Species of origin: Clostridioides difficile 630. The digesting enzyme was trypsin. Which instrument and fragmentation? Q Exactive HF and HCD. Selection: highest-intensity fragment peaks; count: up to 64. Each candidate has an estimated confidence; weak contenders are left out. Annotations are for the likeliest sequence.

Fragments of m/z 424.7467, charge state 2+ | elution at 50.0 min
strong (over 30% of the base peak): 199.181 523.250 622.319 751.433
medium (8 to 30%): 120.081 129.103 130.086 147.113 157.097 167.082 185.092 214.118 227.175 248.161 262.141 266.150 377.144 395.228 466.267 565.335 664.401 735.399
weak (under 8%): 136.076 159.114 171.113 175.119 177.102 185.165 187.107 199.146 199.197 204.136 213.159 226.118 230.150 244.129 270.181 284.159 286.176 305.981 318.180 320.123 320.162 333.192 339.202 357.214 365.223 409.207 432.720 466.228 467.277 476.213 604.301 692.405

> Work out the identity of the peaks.
147.113 y1 +K, 262.141 y2 +D, 409.207 y3 +F, 466.228 y4 +G, 523.250 y5 +G, 622.319 y6 +V, 735.399 y7 +I, 227.175 b2 +LI, 129.103 y1-H2O, 130.086 y1-NH3, 244.129 y2-H2O, 199.181 a2, 157.097 int(VG), 185.165 int(IV-CO), 213.159 int(IV), 214.118 int(VGG), 270.181 int(IVG), 320.123 int(GFD), 377.144 int(GGFD), 120.081 immonium F

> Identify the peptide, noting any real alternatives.
LIVGGFDK
Certainty: 99%

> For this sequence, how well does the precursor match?
Calc. m/z 424.7475, error -1.8 ppm.